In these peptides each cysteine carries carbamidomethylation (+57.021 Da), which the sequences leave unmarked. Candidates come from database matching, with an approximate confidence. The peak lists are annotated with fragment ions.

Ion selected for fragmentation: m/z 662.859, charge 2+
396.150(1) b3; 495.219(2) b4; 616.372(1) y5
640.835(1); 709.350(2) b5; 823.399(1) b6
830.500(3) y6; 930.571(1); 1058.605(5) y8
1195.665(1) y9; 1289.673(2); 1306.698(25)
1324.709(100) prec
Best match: EHEVK(+86.04)NLLEK (confidence 0.40); else other (confidence 0.60)
Neutral mass: 1323.703 Da

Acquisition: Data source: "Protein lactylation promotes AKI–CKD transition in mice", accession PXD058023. The sample originates from Mus musculus. For digestion, trypsin was used. MS used: timsTOF Pro. Where isotope peaks gave a fragment's charge, it was converted to its singly charged m/z.